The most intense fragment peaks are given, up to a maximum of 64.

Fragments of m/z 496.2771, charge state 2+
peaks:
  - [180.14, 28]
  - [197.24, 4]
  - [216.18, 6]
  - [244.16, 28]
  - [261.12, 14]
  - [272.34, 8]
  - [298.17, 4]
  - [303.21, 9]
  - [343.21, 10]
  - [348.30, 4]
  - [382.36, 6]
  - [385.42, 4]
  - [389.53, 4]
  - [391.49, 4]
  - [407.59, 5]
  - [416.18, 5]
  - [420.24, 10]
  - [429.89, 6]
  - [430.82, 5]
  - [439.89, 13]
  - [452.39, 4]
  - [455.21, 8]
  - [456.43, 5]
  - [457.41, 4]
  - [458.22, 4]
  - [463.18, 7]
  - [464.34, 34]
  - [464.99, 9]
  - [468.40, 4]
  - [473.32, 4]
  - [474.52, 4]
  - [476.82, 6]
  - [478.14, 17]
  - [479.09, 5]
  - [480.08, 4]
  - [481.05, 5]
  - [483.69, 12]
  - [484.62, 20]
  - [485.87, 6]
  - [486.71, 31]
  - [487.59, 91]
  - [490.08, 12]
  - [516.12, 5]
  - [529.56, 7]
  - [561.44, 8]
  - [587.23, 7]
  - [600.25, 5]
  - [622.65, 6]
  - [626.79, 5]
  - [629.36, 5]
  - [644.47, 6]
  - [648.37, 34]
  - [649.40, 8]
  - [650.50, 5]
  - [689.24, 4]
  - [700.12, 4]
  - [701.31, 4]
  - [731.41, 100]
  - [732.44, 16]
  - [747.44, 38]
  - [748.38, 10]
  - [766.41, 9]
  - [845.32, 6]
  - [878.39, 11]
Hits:
1) LM[+15.9949]SDILGVK: 0.99
Mods: oxidation on M2 | Measured neutral mass: 990.540 Da | Order taken from the database: G7-V8
Peak labels:
  261.12 b2
  303.21 y3
  348.30 b3
  416.18 y4
  439.89 y8 2+
  463.18 b4
  487.59 p-H2O 2+
  644.47 y6
  689.24 b6
  731.41 y7
  732.44 y7 iso1
  845.32 b8
  878.39 y8

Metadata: Species in the dataset: Bathymodiolus thermophilus and Bathymodiolus azoricus. The sample: material: gill tissue. Proteolytic enzyme: trypsin. Fragments were measured at unit resolution, so match them within 0.5 m/z.